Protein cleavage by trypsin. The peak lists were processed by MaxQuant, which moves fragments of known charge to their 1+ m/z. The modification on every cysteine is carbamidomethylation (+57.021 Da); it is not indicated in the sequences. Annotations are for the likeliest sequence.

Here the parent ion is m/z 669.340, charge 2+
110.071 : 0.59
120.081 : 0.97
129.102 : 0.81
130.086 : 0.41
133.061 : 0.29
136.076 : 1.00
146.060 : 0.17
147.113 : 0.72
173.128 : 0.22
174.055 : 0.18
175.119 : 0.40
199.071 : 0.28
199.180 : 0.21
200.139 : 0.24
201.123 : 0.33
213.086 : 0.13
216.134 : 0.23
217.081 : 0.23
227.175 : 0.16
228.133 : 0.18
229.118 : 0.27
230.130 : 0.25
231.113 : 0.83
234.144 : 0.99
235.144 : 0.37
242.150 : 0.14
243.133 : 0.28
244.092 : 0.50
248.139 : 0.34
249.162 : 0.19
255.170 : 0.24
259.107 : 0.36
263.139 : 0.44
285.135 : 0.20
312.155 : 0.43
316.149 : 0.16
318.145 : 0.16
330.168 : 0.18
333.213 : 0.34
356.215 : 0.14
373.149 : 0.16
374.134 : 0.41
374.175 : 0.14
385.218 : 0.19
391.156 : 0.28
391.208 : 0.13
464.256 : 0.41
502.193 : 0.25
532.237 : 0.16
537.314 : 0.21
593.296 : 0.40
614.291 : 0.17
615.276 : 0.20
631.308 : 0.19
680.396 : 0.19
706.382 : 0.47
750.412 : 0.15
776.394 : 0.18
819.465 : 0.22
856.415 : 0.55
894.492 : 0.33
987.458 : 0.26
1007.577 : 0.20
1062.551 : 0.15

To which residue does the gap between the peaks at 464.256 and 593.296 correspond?
The gap amounts to 129.040; the matching residue is glutamate (E) at residue mass 129.043.

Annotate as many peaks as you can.
y1 (147.113), y2 (234.144), y3 (333.213), y4 (464.256), y5 (593.296), y6 (706.382), y7 (819.465), y9 (1062.551), y1-18 (129.102), y1-17 (130.086), y2-18 (216.134), b2-17 (259.107), b3-18 (373.149), b3-17 (374.134), b4-17 (502.193), b5-18 (614.291), b5-17 (615.276), b7-18 (856.415), b8-18 (987.458), a2 (248.139), internal LL-28 (199.180), internal LL (227.175), internal QL (242.150), internal LE (243.133), internal DQ (244.092), internal MVS (318.145), internal LLE (356.215), internal LEM (374.175), imm(F) (120.081)

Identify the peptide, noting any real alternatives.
{"QFDQLLEMVSK": 0.99}

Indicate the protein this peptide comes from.
DnaJ homolog subfamily C member 13 isoform X1 (LOC118265857, A0A9R0DP39, Spodoptera frugiperda), residues 555 to 565; number of other genes with the same peptide: 2.

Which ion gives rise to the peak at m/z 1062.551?
What appears at m/z 1062.551 is y9, namely the last 9 residues (DQLLEMVSK), charge 1+.

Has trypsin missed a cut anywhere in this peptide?
None.